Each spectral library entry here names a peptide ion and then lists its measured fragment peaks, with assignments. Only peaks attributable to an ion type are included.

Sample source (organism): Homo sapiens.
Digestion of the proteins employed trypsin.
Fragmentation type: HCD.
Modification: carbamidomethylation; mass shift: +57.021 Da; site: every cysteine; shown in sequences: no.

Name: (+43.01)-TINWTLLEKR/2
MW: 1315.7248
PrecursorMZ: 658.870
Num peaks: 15
102.056 72 imm E
112.087 79 imm R-NH3
117.066 53 a1
145.061 425 b1
159.092 328 imm W
175.119 840 y1
240.134 604 b2-H2O
258.146 84 b2
303.213 654 y2
432.255 209 y3
473.278 119 y7^2+
545.339 110 y4
759.472 999 y6
945.550 669 y7
1059.595 620 y8
Certainty: 99%

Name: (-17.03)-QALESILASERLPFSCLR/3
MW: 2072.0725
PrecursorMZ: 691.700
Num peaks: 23
101.071 111 imm Q
102.055 236 imm E
120.081 640 imm F
155.082 62 a2
159.077 70 int(AS)
175.119 79 y1
185.129 59 int(AL)
201.124 209 int(SI)
215.139 110 int(LE-CO)
227.176 73 int(IL)
243.134 225 int(LE)
268.166 209 a3
288.201 55 y2
296.161 232 b3
425.204 84 b4
494.228 119 b5-H2O
632.825 202 y10^2+
668.351 428 y11^2+
724.888 999 y12^2+
779.389 95 y6
781.429 106 y13^2+
824.946 666 y14^2+
889.457 217 y15^2+
Certainty: 99%

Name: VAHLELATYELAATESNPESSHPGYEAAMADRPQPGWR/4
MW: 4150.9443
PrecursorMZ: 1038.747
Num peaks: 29
110.072 56 imm H
231.097 81 int(TE)
308.172 527 b3
421.253 143 b4
448.747 103 y7^2+
550.297 327 b5
564.289 161 b10^2+
620.834 308 b11^2+
656.347 300 b12^2+
663.383 286 b6
734.418 300 b7
780.354 457 y21^3+
901.424 558 y16^2+
969.963 135 y17^2+
980.513 133 b9-H2O
1013.475 124 y18^2+
1034.504 110 prec-NH3^4+
1056.982 157 y19^2+
1106.502 115 y30^3+
1127.572 441 b10
1170.032 999 y21^2+
1201.552 129 y33^3+
1227.079 152 y22^2+
1270.577 351 y23^2+
1335.108 159 y24^2+
1382.734 125 b13
1385.611 318 y25^2+
1421.121 144 y26^2+
1421.630 328 y26^2+ 13C
Certainty: 99%